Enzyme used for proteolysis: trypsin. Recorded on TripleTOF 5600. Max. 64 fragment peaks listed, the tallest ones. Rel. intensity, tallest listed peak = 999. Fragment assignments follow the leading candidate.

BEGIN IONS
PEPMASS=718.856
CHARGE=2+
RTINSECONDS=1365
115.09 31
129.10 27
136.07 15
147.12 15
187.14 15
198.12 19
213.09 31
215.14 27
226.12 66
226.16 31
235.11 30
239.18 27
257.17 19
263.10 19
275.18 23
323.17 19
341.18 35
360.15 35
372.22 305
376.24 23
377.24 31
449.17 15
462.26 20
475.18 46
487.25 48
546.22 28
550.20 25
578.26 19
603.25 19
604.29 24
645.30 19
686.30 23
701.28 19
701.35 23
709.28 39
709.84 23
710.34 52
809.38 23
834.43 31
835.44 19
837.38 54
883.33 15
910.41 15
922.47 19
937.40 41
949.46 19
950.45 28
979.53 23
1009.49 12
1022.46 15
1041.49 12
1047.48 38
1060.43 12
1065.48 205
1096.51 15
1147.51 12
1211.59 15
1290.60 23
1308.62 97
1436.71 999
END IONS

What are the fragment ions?
275.18 y2
372.22 y3
487.25 y4
834.43 y7
949.46 y8
1096.51 y9
1308.62 y11
226.16 b2
341.18 b3
837.38 b7
950.45 b8
1065.48 b9
1290.60 b11
323.17 b3-H2O
1047.48 b9-H2O
809.38 a7
922.47 a8
709.84 prec-H2O²⁺
710.34 prec-NH3²⁺
360.15 internal PDF
449.17 internal DFDA
546.22 internal PDFDA

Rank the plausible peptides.
* KPDFDAYIDPQK (high, 99%)

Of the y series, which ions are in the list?
y2, y3, y4, y7, y8, y9 and y11.